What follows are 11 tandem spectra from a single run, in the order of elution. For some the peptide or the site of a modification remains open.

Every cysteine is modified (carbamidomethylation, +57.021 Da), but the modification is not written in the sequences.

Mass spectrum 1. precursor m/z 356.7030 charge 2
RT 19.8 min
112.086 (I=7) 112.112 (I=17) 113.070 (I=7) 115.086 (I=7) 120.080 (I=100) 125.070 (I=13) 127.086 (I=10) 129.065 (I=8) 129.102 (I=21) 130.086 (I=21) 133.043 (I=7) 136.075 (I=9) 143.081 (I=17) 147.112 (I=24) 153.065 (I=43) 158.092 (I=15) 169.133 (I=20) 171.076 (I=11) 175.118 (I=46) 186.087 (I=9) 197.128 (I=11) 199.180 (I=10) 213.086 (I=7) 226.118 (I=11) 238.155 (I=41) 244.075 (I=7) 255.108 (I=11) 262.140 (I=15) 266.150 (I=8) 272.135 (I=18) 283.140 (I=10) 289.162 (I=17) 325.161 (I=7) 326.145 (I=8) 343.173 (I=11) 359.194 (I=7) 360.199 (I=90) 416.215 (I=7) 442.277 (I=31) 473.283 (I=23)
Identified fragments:
b2: 129.065
y1-H2O: 129.102
y1-NH3: 130.086
y1: 147.112
a3: 158.092
b3: 186.087
Peptide call: GAGVPPSK (confidence 0.80)
Precursor neutral mass: 711.391 Da

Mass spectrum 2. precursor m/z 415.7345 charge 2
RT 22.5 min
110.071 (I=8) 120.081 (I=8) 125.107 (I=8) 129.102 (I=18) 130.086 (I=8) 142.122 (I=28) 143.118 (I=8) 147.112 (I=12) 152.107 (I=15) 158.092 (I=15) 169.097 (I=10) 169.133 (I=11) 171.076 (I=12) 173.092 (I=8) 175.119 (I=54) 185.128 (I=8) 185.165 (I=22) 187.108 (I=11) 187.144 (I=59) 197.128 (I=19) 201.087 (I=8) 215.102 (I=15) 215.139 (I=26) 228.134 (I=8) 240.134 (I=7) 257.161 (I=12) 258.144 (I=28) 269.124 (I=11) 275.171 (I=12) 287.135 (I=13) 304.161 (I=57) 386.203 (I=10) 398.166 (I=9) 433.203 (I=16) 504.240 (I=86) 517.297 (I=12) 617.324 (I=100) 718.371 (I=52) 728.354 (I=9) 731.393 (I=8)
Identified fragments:
y1-H2O: 129.102
y1-NH3: 130.086
y1: 147.112
a2: 187.108
b2: 215.102
y2-H2O: 257.161
y2-NH3: 258.144
y2: 275.171
y3-H2O: 386.203
y4: 517.297
y6: 731.393
Peptide call: VDVLEQK (confidence 0.90)
Elemental formula: C36H63N9O13
Theoretical neutral mass: 829.4545 Da
Matched intensity: 17%
Precursor neutral mass: 829.454 Da
Residues whose order the peaks leave open: L4-E5

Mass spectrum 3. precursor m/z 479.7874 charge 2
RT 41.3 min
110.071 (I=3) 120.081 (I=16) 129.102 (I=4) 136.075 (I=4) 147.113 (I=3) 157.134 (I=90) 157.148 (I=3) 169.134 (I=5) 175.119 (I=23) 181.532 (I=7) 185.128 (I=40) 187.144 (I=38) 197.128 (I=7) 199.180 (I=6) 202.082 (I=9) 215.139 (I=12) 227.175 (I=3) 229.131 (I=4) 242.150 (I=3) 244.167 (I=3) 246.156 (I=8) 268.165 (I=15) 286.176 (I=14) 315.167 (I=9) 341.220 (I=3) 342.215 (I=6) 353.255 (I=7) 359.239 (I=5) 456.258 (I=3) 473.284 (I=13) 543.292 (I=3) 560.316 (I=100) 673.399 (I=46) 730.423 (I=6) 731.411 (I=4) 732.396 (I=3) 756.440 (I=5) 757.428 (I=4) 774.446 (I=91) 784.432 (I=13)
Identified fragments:
a2: 157.134
y1: 175.119
b2: 185.128
int. LT-CO: 187.144
int. LT-H2O: 197.128
int. SN: 202.082
int. LT: 215.139
y2-NH3: 229.131
y2: 246.156
b3-H2O: 268.165
b3: 286.176
int. LSN: 315.167
y3-NH3: 342.215
y3: 359.239
y4-NH3: 456.258
y4: 473.284
y5-NH3: 543.292
y5: 560.316
y6: 673.399
y7-H2O: 756.440
y7: 774.446
Peptide call: ALTLSNLAR (confidence 0.99)
Elemental formula: C41H75N13O13
Theoretical neutral mass: 957.5607 Da
Matched intensity: 84%
Precursor neutral mass: 957.560 Da
Residues whose order the peaks leave open: A1-L2

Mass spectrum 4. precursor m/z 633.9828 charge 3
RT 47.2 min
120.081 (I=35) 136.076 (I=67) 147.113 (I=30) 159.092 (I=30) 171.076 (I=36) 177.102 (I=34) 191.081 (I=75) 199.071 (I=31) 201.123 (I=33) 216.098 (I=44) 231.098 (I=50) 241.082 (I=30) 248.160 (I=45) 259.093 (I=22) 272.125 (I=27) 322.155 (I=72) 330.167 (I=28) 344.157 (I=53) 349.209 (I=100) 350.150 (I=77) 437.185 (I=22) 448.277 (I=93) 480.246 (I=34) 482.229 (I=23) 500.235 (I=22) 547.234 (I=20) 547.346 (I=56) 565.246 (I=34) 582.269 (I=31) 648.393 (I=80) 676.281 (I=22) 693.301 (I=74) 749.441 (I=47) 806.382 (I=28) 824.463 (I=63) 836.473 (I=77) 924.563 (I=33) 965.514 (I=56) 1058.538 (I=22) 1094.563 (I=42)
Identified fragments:
immonium Y: 136.076
y1: 147.113
immonium W: 159.092
int. TV: 201.123
int. SQ: 216.098
int. EE-CO: 231.098
int. EE-H2O: 241.082
y2: 248.160
int. EE: 259.093
a2: 322.155
int. SQQ: 344.157
y3: 349.209
b2: 350.150
b3: 437.185
y4: 448.277
int. QIEE: 500.235
b4-H2O: 547.234
y5: 547.346
b4: 565.246
y6: 648.393
b5: 693.301
y7: 749.441
b6: 806.382
y8: 836.473
y9: 965.514
y10: 1094.563
Peptide call: YWSQQIEESTTVVTTK (confidence 0.99)
Elemental formula: C84H130N20O30
Theoretical neutral mass: 1898.9262 Da
Matched intensity: 73%
Precursor neutral mass: 1898.927 Da
Residues whose order the peaks leave open: Y1-W2

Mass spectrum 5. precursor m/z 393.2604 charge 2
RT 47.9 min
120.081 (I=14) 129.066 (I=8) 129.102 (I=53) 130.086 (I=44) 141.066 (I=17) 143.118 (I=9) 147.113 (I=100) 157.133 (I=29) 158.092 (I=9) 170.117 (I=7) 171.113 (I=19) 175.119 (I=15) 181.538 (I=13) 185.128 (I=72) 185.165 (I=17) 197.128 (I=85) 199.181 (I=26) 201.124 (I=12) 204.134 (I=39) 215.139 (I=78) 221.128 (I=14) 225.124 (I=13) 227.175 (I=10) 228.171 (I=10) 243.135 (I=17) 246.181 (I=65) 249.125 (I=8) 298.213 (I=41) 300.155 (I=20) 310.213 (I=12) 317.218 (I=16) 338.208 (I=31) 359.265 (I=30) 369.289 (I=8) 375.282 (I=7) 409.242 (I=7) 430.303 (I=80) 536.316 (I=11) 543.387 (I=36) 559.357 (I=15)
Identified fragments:
y1-H2O: 129.102
y1-NH3: 130.086
y1: 147.113
int. LA-CO: 157.133
int. LA: 185.128
int. LL-CO: 199.181
a2: 215.139
b2-H2O: 225.124
int. LL: 227.175
y2-H2O: 228.171
b2: 243.135
y2: 246.181
int. LLA: 298.213
b3-H2O: 338.208
y3: 359.265
b4-H2O: 409.242
y4: 430.303
y5: 543.387
Peptide call: ELLALVK (confidence 0.80) / ELILLGK (confidence 0.15)
Precursor neutral mass: 784.506 Da

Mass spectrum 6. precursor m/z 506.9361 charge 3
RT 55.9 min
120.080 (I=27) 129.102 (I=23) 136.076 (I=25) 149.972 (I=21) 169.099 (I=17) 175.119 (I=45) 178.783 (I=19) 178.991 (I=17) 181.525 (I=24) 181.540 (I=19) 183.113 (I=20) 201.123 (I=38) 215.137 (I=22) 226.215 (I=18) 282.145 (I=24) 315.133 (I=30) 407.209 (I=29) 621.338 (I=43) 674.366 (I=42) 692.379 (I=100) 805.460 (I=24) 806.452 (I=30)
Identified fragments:
y1: 175.119
b2-H2O: 183.113
b2: 201.123
int. TL: 215.137
y3: 407.209
y5: 621.338
y6-H2O: 674.366
y6: 692.379
y7: 805.460
Peptide call: ISAGADQALATLTMR (confidence 0.90)
Elemental formula: C63H111N19O22S
Theoretical neutral mass: 1517.7872 Da
Matched intensity: 55%
Precursor neutral mass: 1517.786 Da
Residues whose order the peaks leave open: I1-S2, A3-A8, T11-L12, T13-M14

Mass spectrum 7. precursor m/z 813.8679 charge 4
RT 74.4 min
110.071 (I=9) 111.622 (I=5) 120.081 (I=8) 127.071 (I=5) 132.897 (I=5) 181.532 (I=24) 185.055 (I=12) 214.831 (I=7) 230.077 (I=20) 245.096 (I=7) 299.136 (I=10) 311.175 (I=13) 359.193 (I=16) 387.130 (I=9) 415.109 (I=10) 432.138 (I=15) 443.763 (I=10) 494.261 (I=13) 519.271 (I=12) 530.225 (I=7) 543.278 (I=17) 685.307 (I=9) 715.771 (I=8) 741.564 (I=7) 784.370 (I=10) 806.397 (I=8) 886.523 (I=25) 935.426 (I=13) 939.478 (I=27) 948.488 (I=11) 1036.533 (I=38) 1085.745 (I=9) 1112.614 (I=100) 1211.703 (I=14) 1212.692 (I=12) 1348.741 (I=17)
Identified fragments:
immonium F: 120.081
int. PSN: 299.136
b3: 311.175
y3: 359.193
int. PPGIE: 494.261
y5: 543.278
b8: 935.426
y9: 939.478
y10: 1036.533
Peptide call: NPVNYFAEVEQM[+15.9949]AFDPSNM[+15.9949]PPGIEPSPDK (confidence 0.90)
Elemental formula: C143H210N34O49S2
Theoretical neutral mass: 3251.4427 Da
Matched intensity: 29%
Precursor neutral mass: 3251.442 Da
Residues whose order the peaks leave open: N1-V3, N4-E8, V9-M19, P21-E24, P25-S26, P27-K29

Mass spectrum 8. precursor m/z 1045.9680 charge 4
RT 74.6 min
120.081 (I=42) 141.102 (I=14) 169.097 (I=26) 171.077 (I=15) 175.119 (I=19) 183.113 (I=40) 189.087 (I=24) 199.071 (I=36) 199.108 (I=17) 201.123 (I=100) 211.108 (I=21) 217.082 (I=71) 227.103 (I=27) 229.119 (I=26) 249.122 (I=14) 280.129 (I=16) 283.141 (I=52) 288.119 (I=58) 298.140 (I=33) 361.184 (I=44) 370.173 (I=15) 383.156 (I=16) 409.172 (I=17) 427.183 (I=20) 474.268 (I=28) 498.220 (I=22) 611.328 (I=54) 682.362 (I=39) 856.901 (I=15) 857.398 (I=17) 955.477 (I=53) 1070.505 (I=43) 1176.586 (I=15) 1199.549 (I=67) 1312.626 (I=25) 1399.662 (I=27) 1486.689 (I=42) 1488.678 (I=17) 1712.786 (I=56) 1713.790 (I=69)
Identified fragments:
immonium F: 120.081
int. PA-CO: 141.102
int. PA: 169.097
int. TS-H2O: 171.077
y1: 175.119
int. TS: 189.087
int. SE-H2O: 199.071
int. PE-CO: 199.108
a2: 201.123
b2-H2O: 211.108
int. SE: 217.082
int. PE: 227.103
b2: 229.119
int. FT: 249.122
int. PAN: 283.141
int. SEA: 288.119
b3-H2O: 298.140
y3: 361.184
int. SPAN: 370.173
b4-H2O: 427.183
y4: 474.268
b5-H2O: 498.220
y5: 611.328
y6: 682.362
y15^2: 856.901
y15^2 isotope: 857.398
y8: 955.477
y9: 1070.505
y10: 1199.549
y11: 1312.626
y12: 1399.662
y13: 1486.689
y15: 1712.786
y15 isotope: 1713.790
Peptide call: EVSEAFTSTGFDCHTSPVFSPANPESSIEDCLAHLGER (confidence 0.90)
Elemental formula: C178H266N48O65S2
Theoretical neutral mass: 4179.8426 Da
Matched intensity: 91%
Precursor neutral mass: 4179.843 Da
Residues whose order the peaks leave open: E1-V2, S3-N23, P24-E25, C31-L32, G36-E37

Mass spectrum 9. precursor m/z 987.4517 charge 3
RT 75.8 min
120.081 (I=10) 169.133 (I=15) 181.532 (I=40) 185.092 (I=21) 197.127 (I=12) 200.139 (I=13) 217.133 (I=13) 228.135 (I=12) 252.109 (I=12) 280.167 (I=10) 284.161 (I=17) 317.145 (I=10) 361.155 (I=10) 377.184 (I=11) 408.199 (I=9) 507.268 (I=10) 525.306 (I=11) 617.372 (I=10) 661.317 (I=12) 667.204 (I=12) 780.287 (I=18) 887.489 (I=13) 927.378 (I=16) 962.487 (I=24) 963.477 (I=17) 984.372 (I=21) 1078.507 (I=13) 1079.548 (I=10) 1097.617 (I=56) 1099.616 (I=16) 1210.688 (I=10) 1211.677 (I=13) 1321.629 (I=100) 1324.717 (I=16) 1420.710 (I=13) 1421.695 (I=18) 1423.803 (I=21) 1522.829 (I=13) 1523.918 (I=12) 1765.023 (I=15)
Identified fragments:
immonium F: 120.081
int. VTC: 361.155
y5: 617.372
y11^2: 661.317
b5: 667.204
b6: 780.287
y8: 962.487
b8: 984.372
y11: 1321.629
y12: 1420.710
Peptide call: CM[+15.9949]TEEIFGPVTCVVPFDSEEEVITR (confidence 0.90)
Elemental formula: C127H198N30O45S3
Theoretical neutral mass: 2959.3289 Da
Matched intensity: 33%
Precursor neutral mass: 2959.333 Da
Residues whose order the peaks leave open: C1-E5, F7-G8, P9-V13, P15-D17, S18-E20, E21-R25

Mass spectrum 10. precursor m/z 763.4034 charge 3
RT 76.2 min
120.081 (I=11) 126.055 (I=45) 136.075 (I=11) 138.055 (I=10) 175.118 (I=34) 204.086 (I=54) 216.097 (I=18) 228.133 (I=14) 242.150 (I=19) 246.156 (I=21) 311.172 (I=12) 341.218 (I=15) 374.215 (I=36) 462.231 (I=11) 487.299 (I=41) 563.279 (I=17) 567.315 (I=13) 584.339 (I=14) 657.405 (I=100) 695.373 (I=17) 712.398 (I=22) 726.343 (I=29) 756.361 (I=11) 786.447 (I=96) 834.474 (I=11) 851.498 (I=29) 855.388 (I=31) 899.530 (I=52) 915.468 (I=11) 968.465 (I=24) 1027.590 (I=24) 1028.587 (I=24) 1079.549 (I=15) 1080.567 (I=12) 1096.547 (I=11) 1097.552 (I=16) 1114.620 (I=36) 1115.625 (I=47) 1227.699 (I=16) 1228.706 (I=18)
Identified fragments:
immonium Y: 136.075
y1: 175.118
int. LLN: 341.218
y4: 462.231
y5: 563.279
y6: 726.343
b8-NH3: 834.474
b8: 851.498
y7: 855.388
y8: 968.465
y19-NH3^2: 1079.549
y9: 1096.547
Peptide call: IPALLNTQPMLQLEYTATDR (confidence 0.90)
Elemental formula: C101H166N26O32S
Theoretical neutral mass: 2287.1882 Da
Matched intensity: 23%
Precursor neutral mass: 2287.188 Da
Residues whose order the peaks leave open: I1-Q8, P9-L11, A17-D19

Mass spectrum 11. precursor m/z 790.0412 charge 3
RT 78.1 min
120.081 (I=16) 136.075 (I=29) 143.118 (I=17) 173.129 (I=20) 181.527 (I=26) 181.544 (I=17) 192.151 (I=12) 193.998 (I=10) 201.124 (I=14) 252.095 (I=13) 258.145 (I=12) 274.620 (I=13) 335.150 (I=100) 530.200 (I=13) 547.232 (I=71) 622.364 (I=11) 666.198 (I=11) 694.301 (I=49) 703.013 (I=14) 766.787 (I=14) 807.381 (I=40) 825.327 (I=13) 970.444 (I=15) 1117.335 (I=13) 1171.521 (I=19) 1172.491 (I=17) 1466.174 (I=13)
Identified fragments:
immonium F: 120.081
immonium Y: 136.075
a2: 173.129
b2: 201.124
b3: 258.145
y2: 335.150
y4-NH3: 530.200
y4: 547.232
y5: 694.301
y6: 807.381
y7: 970.444
y9: 1171.521
Peptide call: SLGIENPVCQVSNYLFPDCR (confidence 0.90)
Elemental formula: C102H158N28O33S2
Theoretical neutral mass: 2367.0988 Da
Matched intensity: 65%
Precursor neutral mass: 2367.102 Da
Residues whose order the peaks leave open: S1-L2, I4-V11, S12-N13, P17-D18, C19-R20

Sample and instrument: Organism(s): Mus musculus. Liver decellularized with NaCl then SDS and acetone wash; reduced, alkylated, PNGase F deglycosylated, digested with Lys-C and trypsin, C18 desalted; nanoLC on C18 column, Orbitrap Eclipse with FAIMS, label-free DDA with HCD. Recorded for this sample: material: liver extracellular matrix scaffold; genotype: wild type (Mfap2+/+ littermate); treatment: carbon tetrachloride (CCl4) injection; time: 8 weeks of CCl4; extract: decellularized insoluble matrix, in-solution digest. The proteins had been digested by trypsin. Spectra were acquired by HCD fragmentation.